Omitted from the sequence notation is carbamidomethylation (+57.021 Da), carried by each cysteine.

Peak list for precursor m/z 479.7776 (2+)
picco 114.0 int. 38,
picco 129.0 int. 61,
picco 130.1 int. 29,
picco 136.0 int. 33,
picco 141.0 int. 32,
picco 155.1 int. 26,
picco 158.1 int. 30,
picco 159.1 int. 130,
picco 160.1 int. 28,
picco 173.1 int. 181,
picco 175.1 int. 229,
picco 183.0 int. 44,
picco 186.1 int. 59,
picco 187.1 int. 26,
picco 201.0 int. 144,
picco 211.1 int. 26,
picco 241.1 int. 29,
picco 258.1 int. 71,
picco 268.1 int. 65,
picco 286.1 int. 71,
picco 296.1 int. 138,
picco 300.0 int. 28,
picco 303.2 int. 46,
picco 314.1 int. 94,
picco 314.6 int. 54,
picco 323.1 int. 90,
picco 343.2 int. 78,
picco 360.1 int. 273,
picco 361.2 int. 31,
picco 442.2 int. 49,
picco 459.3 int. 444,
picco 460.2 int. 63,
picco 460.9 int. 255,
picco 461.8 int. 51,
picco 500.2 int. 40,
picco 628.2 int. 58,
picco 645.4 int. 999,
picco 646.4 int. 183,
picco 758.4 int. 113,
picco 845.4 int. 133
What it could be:
- (ac)-ASIWVGKR (confidence 99%)
Modifications: acetylation on the N-terminus
Theoretical neutral mass: 957.5396 Da
Bonds covered: 7 of 7
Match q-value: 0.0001
Order not fixed by the main ion series: none
Ions assigned:
picco 114.0 int. 38 "b(1)",
picco 129.0 int. 61 "?",
picco 130.1 int. 29 "?",
picco 136.0 int. 33 "?",
picco 141.0 int. 32 "?",
picco 155.1 int. 26 "?",
picco 158.1 int. 30 "y(1)-NH3",
picco 159.1 int. 130 "W immonium",
picco 160.1 int. 28 "?",
picco 173.1 int. 181 "a(2)",
picco 175.1 int. 229 "y(1)",
picco 183.0 int. 44 "b(2)-H2O",
picco 186.1 int. 59 "?",
picco 187.1 int. 26 "?",
picco 201.0 int. 144 "b(2)",
picco 211.1 int. 26 "?",
picco 241.1 int. 29 "?",
picco 258.1 int. 71 "?",
picco 268.1 int. 65 "?",
picco 286.1 int. 71 "?",
picco 296.1 int. 138 "b(3)-H2O",
picco 300.0 int. 28 "?",
picco 303.2 int. 46 "y(2)",
picco 314.1 int. 94 "b(3)",
picco 314.6 int. 54 "?",
picco 323.1 int. 90 "y(5) 2+",
picco 343.2 int. 78 "y(3)-NH3",
picco 360.1 int. 273 "y(3)",
picco 361.2 int. 31 "y(3) M+1",
picco 442.2 int. 49 "y(4)-NH3",
picco 459.3 int. 444 "y(4)",
picco 460.2 int. 63 "y(4) M+1",
picco 460.9 int. 255 "?",
picco 461.8 int. 51 "?",
picco 500.2 int. 40 "b(4)",
picco 628.2 int. 58 "?",
picco 645.4 int. 999 "y(5)",
picco 646.4 int. 183 "y(5) M+1",
picco 758.4 int. 113 "y(6)",
picco 845.4 int. 133 "y(7)"

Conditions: Protein digestion was performed with trypsin. Dissociation method: HCD. Fragment tolerance: 0.5 m/z.